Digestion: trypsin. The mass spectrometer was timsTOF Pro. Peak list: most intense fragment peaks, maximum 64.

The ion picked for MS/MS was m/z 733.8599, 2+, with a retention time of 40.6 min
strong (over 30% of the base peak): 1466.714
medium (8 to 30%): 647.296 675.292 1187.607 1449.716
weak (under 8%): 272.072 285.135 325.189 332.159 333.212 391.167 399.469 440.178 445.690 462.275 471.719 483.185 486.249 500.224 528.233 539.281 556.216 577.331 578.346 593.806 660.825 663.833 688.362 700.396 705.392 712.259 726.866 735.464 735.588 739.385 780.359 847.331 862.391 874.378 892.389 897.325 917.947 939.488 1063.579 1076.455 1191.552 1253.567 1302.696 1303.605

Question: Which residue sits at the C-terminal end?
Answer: Lysine, i.e. K.

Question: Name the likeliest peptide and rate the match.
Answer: FDQHFSQPFSVK
Certainty: high, 99%

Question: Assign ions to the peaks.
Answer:
y3: 333.212
y5: 577.331
y6: 705.392
y8: 939.488
b5: 675.292
b7(2+): 445.690
y4-H2O: 462.275
y6-NH3: 688.362
y10-H2O(2+): 593.806
a5: 647.296
int PFS: 332.159
int QHFS: 500.224

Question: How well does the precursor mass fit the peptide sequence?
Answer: Expected m/z 733.8568; deviation +4.2 ppm.

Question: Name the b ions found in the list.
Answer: b5 and b7.

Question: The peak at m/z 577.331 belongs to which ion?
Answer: Ion y5 is the peak at m/z 577.331: the last 5 residues (PFSVK), charge 1+.

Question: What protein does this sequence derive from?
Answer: Thrombospondin type 3 repeat-containing protein (SAMN05444388_109118, A0A1M5S404), residues 50 to 61; it is shared, with other genes numbering 1.